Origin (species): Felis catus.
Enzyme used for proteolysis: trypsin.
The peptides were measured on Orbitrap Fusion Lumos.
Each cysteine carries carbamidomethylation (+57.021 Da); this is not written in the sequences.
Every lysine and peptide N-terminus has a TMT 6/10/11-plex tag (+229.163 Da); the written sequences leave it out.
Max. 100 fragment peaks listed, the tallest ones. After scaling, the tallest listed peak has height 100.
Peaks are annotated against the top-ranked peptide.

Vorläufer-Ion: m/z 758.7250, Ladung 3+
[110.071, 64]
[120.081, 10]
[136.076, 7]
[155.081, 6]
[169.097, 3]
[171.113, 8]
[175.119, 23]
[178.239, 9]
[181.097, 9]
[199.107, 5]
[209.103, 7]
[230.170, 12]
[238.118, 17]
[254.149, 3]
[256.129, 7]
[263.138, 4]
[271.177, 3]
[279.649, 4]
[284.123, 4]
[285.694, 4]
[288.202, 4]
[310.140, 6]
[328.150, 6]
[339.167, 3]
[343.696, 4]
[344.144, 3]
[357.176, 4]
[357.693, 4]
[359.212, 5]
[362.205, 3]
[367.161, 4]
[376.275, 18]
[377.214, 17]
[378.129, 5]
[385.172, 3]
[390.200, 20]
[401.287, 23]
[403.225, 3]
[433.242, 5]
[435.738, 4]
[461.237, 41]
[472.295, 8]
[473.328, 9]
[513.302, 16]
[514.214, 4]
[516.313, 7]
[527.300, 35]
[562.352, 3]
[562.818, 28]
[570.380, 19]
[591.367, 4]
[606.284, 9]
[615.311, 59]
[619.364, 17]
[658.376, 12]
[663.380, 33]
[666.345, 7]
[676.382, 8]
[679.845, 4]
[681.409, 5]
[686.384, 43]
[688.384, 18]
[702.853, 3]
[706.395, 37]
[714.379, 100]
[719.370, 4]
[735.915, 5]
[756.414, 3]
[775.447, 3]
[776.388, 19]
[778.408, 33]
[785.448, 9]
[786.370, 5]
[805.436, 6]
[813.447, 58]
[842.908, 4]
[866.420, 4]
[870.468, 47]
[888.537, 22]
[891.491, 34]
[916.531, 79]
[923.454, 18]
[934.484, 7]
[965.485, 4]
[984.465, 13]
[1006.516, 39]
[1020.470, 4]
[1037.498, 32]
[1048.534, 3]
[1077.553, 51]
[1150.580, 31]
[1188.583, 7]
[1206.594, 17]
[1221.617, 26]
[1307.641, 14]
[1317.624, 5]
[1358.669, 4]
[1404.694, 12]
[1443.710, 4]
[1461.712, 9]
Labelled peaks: y1 +R (175.119); y2 +I (288.202); y3 +I (401.287); y4 +D (516.313); y5 +F (663.380); y6 +D (778.408); y7 +I (891.491); y8 +D (1006.516); y9 +A (1077.553); y10 +E (1206.594); y11 +T (1307.641); y12 +P (1404.694); y12^2 (702.853); y13 +G (1461.712); b1 +C (390.200); b2 +A (461.237); b4 +PG (615.311); b5 +V (714.379); b6 +V (813.447); b7 +G (870.468); y2-NH3 (271.177); y10-H2O (1188.583); y13-H2O (1443.710); a1 (362.205); a2 (433.242); a5 (686.384); a6 (785.448); PG internal (155.081); AP internal (169.097); PT-CO internal (171.113); PT-H2O internal (181.097); PT internal (199.107); GPT-H2O internal (238.118); PGV internal (254.149); GPT internal (256.129); PTE-H2O internal (310.140); PTE internal (328.150); DID internal (344.144); DFD internal (378.129); GPTE internal (385.172); PTEAD internal (514.214); immonium F (120.081); whole tag (230.170)
Putative peptide: CAPGVVGPTEADIDFDIIR [almost certain, 99%]
Modified residues: only the fixed ones | Molecular formula: C97[13C]4H161N24[15N]O32S | Share of listed intensity explained: 53% | Bonds covered: 17 of 18 | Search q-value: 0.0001 | Protein: Calponin-homology (CH) domain-containing protein (FLNA, A0ABI7VSR4) | Location: 810-828 | Protein's organism: Felis catus | Stretches of unproven order: P3-G4
Probable co-eluting peptide: ELFSPLHALNFGIGGDTTR, charge 3, m/z 758.74; its peaks: y3 (377.214); b2 (472.295); y6 (606.284); b3 (619.364); b4 (706.395); y7 (719.370); y8 (776.388); b6 (916.531); y9 (923.454); y10 (1037.498); y11 (1150.580); y12 (1221.617); y13 (1358.669)